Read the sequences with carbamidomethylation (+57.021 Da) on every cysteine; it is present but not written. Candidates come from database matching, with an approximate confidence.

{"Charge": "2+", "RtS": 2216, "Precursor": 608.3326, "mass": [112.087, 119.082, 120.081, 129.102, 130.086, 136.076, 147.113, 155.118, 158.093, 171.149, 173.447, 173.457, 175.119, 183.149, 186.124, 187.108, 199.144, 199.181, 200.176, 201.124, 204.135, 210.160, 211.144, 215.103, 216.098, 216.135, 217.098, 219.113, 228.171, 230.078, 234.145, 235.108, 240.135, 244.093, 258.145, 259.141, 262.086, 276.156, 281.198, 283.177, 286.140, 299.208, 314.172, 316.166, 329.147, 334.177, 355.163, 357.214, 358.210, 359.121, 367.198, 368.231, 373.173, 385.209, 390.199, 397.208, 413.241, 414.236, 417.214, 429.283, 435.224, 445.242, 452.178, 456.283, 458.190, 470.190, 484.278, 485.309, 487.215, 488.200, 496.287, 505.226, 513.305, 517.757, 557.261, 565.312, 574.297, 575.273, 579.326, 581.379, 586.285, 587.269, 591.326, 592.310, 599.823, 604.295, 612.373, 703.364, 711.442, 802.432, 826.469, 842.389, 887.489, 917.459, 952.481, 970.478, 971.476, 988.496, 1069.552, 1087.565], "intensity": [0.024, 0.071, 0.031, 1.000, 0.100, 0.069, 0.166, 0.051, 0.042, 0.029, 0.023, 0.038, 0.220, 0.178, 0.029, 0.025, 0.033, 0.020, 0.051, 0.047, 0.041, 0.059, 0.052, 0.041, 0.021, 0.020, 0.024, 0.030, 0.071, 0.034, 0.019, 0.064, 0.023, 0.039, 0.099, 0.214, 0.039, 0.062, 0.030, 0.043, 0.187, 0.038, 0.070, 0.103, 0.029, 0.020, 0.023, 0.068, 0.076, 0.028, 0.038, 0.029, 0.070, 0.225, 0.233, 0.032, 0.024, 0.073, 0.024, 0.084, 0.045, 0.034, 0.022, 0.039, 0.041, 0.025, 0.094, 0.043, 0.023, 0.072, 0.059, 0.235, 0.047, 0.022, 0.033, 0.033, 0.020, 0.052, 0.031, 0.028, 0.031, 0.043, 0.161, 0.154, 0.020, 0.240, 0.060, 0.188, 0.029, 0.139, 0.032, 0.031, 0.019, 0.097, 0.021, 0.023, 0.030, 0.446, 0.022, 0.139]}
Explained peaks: 147.11 = y1 +K, 276.16 = y2 +E, 390.20 = y3 +N, 505.23 = y4 +D, 604.30 = y5 +V, 703.36 = y6 +V, 802.43 = y7 +V, 917.46 = y8 +D, 988.50 = y9 +A, 1087.57 = y10 +V, 228.17 = b2 +KV, 299.21 = b3 +A, 414.24 = b4 +D, 513.31 = b5 +V, 612.37 = b6 +V, 711.44 = b7 +V, 826.47 = b8 +D, 1069.55 = b10 +NE, 129.10 = y1-18, 130.09 = y1-17, 258.15 = y2-18, 373.17 = y3-17, 487.22 = y4-18, 488.20 = y4-17, 586.29 = y5-18, 587.27 = y5-17, 970.48 = y9-18, 971.48 = y9-17, 210.16 = b2-18, 211.14 = b2-17, 281.20 = b3-18, 397.21 = b4-17, 200.18 = a2, 485.31 = a5, 599.82 = precursor-17^2+, 286.14 = internal VAD, 314.17 = internal DVV, 329.15 = internal VDN, 359.12 = internal DNE, 385.21 = internal VADV, 413.24 = internal DVVV, 458.19 = internal VDNE
Match: KVADVVVDNEK (0.99)
Elemental formula: C52H90N14O19
Intensity explained: 61%
Cleavages seen: 10 of 10
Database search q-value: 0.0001
Species: Fusobacterium nucleatum
Observed mass: 1214.651 Da

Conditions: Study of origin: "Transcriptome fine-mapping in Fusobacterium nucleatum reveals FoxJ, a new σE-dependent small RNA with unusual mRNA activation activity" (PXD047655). Derived from Fusobacterium nucleatum subsp. nucleatum ATCC 23726. Sample conditions: strain: ATCC 23726; material: cells; genome: NZ_CP028109.1. The protease here was trypsin. Data were collected with HCD fragmentation on Orbitrap Fusion.